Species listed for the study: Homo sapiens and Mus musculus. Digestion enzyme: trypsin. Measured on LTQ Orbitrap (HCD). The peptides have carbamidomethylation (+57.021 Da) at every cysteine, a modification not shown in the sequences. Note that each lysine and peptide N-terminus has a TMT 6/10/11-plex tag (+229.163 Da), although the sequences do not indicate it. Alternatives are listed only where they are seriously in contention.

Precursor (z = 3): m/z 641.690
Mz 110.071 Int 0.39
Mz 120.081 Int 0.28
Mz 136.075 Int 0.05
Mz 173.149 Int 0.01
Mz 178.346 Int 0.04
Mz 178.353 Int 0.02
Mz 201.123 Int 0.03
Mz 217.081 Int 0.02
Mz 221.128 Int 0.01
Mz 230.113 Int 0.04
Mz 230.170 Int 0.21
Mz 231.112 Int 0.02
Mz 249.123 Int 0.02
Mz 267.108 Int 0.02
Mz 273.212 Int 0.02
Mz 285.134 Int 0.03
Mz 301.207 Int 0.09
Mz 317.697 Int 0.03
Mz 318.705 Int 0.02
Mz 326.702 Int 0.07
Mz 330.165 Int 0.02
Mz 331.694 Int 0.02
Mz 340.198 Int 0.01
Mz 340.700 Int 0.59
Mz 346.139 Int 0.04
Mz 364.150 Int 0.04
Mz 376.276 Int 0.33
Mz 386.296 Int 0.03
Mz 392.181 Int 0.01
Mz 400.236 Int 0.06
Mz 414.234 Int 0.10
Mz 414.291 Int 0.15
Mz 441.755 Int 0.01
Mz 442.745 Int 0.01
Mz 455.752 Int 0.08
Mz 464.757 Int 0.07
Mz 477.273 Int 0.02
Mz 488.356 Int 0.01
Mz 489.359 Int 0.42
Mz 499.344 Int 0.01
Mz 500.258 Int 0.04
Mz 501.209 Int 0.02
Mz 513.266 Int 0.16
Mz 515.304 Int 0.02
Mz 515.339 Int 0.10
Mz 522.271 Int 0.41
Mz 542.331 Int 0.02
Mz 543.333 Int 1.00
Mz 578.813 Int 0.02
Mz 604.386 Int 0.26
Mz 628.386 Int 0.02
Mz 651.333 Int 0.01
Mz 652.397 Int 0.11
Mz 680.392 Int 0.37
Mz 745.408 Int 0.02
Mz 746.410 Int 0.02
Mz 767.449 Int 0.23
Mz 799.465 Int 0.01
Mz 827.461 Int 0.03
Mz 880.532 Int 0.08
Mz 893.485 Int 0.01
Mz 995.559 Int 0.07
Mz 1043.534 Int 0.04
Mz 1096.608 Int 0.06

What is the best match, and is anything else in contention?
ALEHFTDLYDIK (confident)

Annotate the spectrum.
| m/z | ion |
|---|---|
| 110.071 | immonium H |
| 120.081 | immonium F |
| 136.075 | immonium Y |
| 217.081 | internal TD |
| 221.128 | internal FT-CO |
| 230.170 | tag ion |
| 231.112 | internal FT-H2O |
| 249.123 | internal FT |
| 267.108 | internal EH |
| 273.212 | a1+ |
| 285.134 | internal HF |
| 301.207 | b1+ |
| 330.165 | internal TDL |
| 331.694 | b4-H2O++ |
| 340.700 | b4++ |
| 346.139 | internal FTD-H2O |
| 364.150 | internal FTD |
| 376.276 | y1+ |
| 386.296 | a2+ |
| 392.181 | internal DLY |
| 414.234 | b5++ |
| 414.291 | b2+ |
| 455.752 | b6-H2O++ |
| 464.757 | b6++ |
| 489.359 | y2+ |
| 501.209 | internal HFTD |
| 513.266 | b7-H2O++ |
| 515.339 | a3+ |
| 522.271 | b7++ |
| 543.333 | b3+ |
| 578.813 | b8++ |
| 604.386 | y3+ |
| 651.333 | b9-H2O++ |
| 652.397 | a4+ |
| 680.392 | b4+ |
| 767.449 | y4+ |
| 799.465 | a5+ |
| 827.461 | b5+ |
| 880.532 | y5+ |
| 995.559 | y6+ |
| 1043.534 | b7+ |
| 1096.608 | y7+ |